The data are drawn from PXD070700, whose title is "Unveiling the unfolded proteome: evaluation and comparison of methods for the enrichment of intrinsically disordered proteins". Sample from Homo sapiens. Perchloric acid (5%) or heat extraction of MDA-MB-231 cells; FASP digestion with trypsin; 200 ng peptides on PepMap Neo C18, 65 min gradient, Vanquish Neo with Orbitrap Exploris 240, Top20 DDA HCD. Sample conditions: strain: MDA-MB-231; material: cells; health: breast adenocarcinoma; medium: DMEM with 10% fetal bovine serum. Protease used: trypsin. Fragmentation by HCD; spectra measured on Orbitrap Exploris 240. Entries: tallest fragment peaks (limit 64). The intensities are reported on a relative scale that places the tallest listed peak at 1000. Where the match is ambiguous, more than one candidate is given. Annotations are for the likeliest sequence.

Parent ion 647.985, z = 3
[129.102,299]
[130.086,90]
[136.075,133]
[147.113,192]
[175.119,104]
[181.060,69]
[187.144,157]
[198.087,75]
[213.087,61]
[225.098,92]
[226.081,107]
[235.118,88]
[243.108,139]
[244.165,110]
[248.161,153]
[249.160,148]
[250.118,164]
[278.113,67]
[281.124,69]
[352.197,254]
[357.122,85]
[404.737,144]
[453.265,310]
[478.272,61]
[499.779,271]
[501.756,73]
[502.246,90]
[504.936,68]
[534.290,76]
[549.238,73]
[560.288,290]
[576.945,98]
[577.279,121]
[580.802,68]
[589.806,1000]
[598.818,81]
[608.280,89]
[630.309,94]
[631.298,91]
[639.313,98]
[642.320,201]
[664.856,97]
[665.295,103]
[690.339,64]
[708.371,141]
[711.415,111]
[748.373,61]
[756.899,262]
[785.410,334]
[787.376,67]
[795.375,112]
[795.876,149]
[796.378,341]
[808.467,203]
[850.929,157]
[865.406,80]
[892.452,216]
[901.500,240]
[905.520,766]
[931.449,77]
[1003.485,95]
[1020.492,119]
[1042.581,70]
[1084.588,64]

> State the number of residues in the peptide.
Residues: 18.

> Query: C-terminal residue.
Arginine, i.e. R.

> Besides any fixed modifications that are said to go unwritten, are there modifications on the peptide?
Affirmative: cyclisation to pyroglutamate on the N-terminus and oxidation on M3.

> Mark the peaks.
mz,ion
175.119,y1
198.087,a2
226.081,b2
404.737,y7++
453.265,y8++
608.280,internal PSGQTH
664.856,y12++
708.371,y13++
711.415,y6
756.899,y14++
785.410,y15++
808.467,y7
905.520,y8
1042.581,y9

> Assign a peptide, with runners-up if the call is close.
{"[-17.0265]-QNM[+15.9949]GPSGQTHPPPQTLPR": "fairly confident, 90%"}

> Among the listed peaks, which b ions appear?
b2.

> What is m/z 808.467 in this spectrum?
m/z 808.467 represents y7, namely the last 7 residues (PPQTLPR), charge 1+.

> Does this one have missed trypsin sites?
It has none.